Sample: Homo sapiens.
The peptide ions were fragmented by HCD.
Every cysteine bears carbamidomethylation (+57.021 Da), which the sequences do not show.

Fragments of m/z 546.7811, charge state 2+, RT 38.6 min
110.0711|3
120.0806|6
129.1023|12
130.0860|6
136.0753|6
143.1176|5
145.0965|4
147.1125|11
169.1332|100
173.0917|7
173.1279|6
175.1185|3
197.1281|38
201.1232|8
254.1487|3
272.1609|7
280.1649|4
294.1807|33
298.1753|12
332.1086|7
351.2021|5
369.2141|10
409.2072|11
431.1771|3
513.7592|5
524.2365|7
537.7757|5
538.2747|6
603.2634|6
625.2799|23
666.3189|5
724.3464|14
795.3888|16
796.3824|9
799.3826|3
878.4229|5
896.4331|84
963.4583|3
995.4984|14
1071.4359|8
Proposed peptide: PVTAVTDDFK (secure)
Modifications: none | Chemical formula: C49H77N11O17 | Calculated monoisotopic mass: 1091.5499 Da | Precursor error: -2.1 ppm | Explained intensity: 90% | Bond coverage: 9 of 9 | Protein: Solute carrier family 15 member 1 (SLC15A1, P46059) | Protein positions: 446-455 | Organism: Homo sapiens | Residues whose order the peaks leave open: none
Ions assigned: 120.0806 -> imm. F, 129.1023 -> y_1-H2O, 130.0860 -> y_1-NH3, 145.0965 -> TA-CO internal, 147.1125 -> y_1, 169.1332 -> a_2, 173.0917 -> TA internal, 173.1279 -> VT-CO internal, 197.1281 -> b_2, 201.1232 -> VT internal, 254.1487 -> VTA-H2O internal, 272.1609 -> VTA internal, 280.1649 -> b_3-H2O, 294.1807 -> y_2, 298.1753 -> b_3, 332.1086 -> TDD internal, 351.2021 -> b_4-H2O, 369.2141 -> b_4, 409.2072 -> y_3, 431.1771 -> VTDD internal, 524.2365 -> y_4, 537.7757 -> prec-H2O²⁺, 538.2747 -> prec-H2O²⁺ iso1, 625.2799 -> y_5, 724.3464 -> y_6, 795.3888 -> y_7, 799.3826 -> b_8, 878.4229 -> y_8-H2O, 896.4331 -> y_8, 995.4984 -> y_9